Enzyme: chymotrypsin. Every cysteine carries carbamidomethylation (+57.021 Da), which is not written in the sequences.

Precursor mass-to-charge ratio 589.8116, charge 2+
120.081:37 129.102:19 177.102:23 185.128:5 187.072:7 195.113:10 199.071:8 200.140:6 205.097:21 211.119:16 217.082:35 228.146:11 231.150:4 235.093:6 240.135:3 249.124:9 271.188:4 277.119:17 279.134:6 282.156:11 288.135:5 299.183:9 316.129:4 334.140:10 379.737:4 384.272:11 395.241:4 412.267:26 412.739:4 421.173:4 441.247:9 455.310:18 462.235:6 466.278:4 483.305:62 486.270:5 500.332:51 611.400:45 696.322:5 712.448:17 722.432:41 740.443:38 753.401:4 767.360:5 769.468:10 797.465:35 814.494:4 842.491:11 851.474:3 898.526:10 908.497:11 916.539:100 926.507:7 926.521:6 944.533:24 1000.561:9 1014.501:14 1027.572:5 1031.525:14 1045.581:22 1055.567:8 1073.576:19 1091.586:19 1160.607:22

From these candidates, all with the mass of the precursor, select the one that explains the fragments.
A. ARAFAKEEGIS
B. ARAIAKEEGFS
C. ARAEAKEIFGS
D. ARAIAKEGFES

Which one? D, ARAIAKEGFES. Matched b and y ion counts: 3 for A, 10 for B, 3 for C and 12 for D.

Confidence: 0.99
Peak labels:
235.09 y2
696.32 y6
767.36 y7
228.15 b2
299.18 b3
412.27 b4
483.31 b5
611.40 b6
740.44 b7
797.47 b8
944.53 b9
1073.58 b10
217.08 y2-H2O
421.17 y4-H2O
211.12 b2-NH3
282.16 b3-NH3
395.24 b4-NH3
466.28 b5-NH3
722.43 b7-H2O
926.52 b9-H2O
1055.57 b10-H2O
271.19 a3
384.27 a4
455.31 a5
712.45 a7
769.47 a8
916.54 a9
1045.58 a10
177.10 int GF-CO
185.13 int AI
187.07 int EG
200.14 int AK
205.10 int GF
249.12 int FE-CO
277.12 int FE
316.13 int EGF-H2O
334.14 int EGF
462.24 int KEGF
120.08 immonium F